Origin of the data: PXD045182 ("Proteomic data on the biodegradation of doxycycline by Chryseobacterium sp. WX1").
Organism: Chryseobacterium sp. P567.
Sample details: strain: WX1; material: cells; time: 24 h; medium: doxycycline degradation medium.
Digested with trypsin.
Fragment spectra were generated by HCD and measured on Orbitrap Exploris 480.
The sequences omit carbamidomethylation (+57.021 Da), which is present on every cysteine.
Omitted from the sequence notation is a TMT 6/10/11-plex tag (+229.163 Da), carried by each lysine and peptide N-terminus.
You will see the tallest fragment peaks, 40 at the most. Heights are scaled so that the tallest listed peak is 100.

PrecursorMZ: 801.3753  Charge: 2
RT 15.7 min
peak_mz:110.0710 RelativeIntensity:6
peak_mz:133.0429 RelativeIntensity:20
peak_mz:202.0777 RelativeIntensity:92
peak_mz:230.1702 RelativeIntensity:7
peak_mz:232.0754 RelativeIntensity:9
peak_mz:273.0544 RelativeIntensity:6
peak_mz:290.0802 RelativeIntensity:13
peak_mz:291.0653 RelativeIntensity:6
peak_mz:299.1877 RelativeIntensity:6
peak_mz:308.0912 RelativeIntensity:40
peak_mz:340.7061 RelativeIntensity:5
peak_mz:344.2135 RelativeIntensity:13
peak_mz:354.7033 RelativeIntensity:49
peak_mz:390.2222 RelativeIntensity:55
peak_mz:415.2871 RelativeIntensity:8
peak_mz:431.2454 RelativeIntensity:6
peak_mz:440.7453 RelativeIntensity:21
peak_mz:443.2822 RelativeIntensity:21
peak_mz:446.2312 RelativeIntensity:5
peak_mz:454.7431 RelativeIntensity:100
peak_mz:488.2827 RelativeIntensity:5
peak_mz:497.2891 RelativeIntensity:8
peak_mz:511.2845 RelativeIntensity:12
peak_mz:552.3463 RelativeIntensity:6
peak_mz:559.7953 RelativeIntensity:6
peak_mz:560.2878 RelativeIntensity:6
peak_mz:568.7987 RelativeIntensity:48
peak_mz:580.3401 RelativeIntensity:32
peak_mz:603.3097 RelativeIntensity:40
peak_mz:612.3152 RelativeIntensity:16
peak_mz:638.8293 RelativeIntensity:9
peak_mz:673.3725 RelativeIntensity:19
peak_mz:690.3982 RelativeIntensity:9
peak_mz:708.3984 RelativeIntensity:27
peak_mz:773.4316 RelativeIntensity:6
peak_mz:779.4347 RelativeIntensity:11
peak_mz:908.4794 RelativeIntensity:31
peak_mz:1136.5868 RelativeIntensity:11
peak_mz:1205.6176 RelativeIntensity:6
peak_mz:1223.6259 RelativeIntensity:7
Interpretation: NVHQAEIDSACE (confidence 0.99)
Mods: only the fixed ones
Precursor error: +0.4 ppm
Bond coverage: 10 of 11
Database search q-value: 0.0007
Precursor neutral mass: 1600.736 Da
Stretches of unproven order: C11-E12
Peak labels: 308.09 is y2; 344.21 is b1; 443.28 is b2; 580.34 is b3; 708.40 is b4; 779.43 is b5; 908.48 is b6; 454.74 is b6(2+); 511.28 is b7(2+); 1136.59 is b8; 568.80 is b8(2+); 1223.63 is b9; 612.32 is b9(2+); 290.08 is y2-H2O; 446.23 is b6-NH3(2+); 559.80 is b8-H2O(2+); 560.29 is b8-NH3(2+); 1205.62 is b9-H2O; 603.31 is b9-H2O(2+); 638.83 is b10-H2O(2+); 415.29 is a2; 552.35 is a3; 232.08 is int AC; 110.07 is imm(H); 133.04 is imm(C(cam)); 230.17 is tag ion